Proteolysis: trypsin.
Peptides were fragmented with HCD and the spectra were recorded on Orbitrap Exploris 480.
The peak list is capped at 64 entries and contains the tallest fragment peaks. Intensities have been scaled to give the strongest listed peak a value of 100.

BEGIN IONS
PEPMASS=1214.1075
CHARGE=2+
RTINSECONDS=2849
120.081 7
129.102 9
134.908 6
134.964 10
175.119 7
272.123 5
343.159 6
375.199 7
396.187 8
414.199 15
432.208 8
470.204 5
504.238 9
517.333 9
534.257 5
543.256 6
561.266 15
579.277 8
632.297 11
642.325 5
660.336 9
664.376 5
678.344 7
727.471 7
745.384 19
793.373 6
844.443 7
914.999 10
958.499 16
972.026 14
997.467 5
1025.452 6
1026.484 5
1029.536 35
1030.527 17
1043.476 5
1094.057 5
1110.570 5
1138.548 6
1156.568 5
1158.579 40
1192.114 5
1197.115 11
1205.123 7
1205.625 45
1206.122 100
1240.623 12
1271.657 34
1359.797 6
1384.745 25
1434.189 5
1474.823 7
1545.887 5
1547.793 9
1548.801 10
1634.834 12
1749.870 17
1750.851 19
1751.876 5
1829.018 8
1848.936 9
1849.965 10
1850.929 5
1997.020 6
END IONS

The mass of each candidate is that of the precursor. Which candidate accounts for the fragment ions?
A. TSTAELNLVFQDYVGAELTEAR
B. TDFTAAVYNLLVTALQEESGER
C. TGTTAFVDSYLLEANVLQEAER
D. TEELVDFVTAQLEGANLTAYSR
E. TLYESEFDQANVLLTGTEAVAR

Choice C, TGTTAFVDSYLLEANVLQEAER.

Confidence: confident
Matched peaks: 1158.58 [y10]; 1029.54 [y9]; 1271.66 [y11]; 1384.75 [y12]; 745.38 [y6]; 1749.87 [y15]; 958.50 [y8]; 561.27 [b6-H2O]; 414.20 [b5-H2O]; 1634.83 [y14]; 632.30 [y5]; 1548.80 [y13 isotope]; 1547.79 [y13]; 660.34 [b7-H2O]; 1848.94 [y16]; 504.24 [y4]; 579.28 [b6]; 432.21 [b5]; 175.12 [y1]; 678.34 [b7]; 1205.12 [prec-H2O++]; 375.20 [y3]; 844.44 [y7]; 120.08 [immonium F]; 343.16 [b4-H2O]; 1138.55 [b11-H2O]; 793.37 [b8]; 1025.45 [b10-H2O]; 1043.48 [b10]; 1156.57 [b11]
Probably co-isolated: QLEDNPWADIESRFPIGTVIK (2+), giving 517.33 [y5]; 727.47 [y7]; 1359.80 [y12]; 1474.82 [y13]